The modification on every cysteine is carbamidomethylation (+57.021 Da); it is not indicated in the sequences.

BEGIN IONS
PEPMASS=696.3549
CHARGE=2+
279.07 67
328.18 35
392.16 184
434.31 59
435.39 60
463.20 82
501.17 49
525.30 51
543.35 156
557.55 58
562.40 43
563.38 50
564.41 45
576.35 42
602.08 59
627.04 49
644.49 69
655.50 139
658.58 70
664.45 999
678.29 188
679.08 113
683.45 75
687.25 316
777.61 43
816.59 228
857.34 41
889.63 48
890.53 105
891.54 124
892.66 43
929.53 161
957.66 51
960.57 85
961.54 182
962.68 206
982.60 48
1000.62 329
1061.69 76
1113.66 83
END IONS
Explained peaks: 279.07: b2; 392.16: b3; 463.20: b4; 525.30: y5-H2O; 543.35: y5; 557.55: y11 2+; 576.35: b5; 644.49: y6; 683.45: y7-H2O; 687.25: parent-H2O 2+; 816.59: y8; 929.53: y9; 982.60: y10-H2O; 1000.62: y10; 1113.66: y11
ID: M[Oxidation]MIALDGTPNKGK (prob. 0.65); MM[Oxidation]IALDGTPNKGK (prob. 0.35)
Protein match: Enolase (eno, A6QF85); Position in protein: 95-107; Protein's organism: Staphylococcus aureus

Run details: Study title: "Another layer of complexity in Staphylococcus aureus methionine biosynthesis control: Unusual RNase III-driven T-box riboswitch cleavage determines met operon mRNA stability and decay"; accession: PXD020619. The sample was taken from Staphylococcus aureus subsp. aureus str. Newman. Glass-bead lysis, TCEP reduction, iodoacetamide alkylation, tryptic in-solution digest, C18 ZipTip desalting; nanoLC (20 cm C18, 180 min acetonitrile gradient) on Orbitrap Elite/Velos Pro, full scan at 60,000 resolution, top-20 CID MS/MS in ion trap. Recorded for this sample: strain: Newman; material: cells; medium: chemically defined medium without methionine; treatment: methionine addition after methionine deprivation; dose: 10 mM methionine. Protease used: trypsin. Low-resolution MS/MS; allow 0.5 m/z on fragment masses.